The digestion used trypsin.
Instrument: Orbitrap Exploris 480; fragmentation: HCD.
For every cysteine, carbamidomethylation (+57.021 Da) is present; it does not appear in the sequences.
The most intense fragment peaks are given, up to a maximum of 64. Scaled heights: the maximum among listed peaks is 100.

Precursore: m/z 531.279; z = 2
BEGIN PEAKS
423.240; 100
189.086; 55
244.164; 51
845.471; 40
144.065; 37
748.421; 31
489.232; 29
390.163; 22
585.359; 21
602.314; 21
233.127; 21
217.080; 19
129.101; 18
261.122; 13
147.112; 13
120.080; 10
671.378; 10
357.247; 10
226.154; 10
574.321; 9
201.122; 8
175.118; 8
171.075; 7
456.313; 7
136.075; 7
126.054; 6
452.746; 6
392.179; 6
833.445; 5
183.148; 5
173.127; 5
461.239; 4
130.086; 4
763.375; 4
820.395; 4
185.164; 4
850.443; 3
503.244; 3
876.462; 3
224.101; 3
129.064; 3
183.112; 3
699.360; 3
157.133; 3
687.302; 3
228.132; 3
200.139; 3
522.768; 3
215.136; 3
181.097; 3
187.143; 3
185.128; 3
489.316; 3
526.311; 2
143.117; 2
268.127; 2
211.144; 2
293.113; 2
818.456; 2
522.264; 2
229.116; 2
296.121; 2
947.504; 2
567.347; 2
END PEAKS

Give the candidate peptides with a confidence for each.
DTPYEVLPK
Confidence: almost certain, 99%

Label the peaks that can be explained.
y1-H2O	129.101
y1-NH3	130.086
imm. Y	136.075
y1	147.112
LP-CO internal	183.148
a2	189.086
EV-CO internal	201.122
LP internal	211.144
b2	217.080
y2-H2O	226.154
EV internal	229.116
PY-CO internal	233.127
y2	244.164
PY internal	261.122
YE internal	293.113
b3-H2O	296.121
y3	357.247
PYE internal	390.163
YEV internal	392.179
y7^2	423.240
y4	456.313
PYEV internal	489.232
precursor-NH3^2	522.768
y5-H2O	567.347
y5	585.359
PYEVL internal	602.314
y6	748.421
y7	845.471

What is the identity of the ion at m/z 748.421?
That peak, m/z 748.421, is y6: the last 6 residues (YEVLPK), charge 1+.

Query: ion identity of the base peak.
That's y7^2 at m/z 423.240, in other words the last 7 residues (PYEVLPK), charge 2+.